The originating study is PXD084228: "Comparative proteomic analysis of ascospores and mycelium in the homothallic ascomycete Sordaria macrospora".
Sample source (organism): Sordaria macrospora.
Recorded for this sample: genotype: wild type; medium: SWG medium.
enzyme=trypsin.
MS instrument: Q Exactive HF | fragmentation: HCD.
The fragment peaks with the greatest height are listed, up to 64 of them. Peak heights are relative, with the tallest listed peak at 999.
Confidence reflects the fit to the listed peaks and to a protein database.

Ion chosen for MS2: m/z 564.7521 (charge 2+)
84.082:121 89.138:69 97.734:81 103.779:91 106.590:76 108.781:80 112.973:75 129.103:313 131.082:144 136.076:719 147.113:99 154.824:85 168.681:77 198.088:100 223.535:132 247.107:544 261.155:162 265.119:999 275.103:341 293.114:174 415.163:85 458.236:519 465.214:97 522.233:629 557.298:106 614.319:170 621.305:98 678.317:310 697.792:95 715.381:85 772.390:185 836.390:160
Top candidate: EYGTGVGGM[+15.9949]GGK - 0.99
Mass error: -1.8 ppm | Intensity explained: 70% | Bonds covered: 7 of 11 | Source protein: Manganese/iron superoxide dismutase C-terminal domain-containing protein (SMACR_00334, A0A8S9A610) | Observed mass: 1127.490 Da
Peaks accounted for: 84.082 -> K-NH3 immonium | 129.103 -> y1-H2O | 136.076 -> Y immonium | 147.113 -> y1 | 261.155 -> y3 | 265.119 -> a2 | 275.103 -> b2-H2O | 293.114 -> b2 | 458.236 -> y6-CH4SO | 465.214 -> y5 | 522.233 -> y6 | 621.305 -> y7 | 678.317 -> y8 | 772.390 -> y10-CH4SO | 836.390 -> y10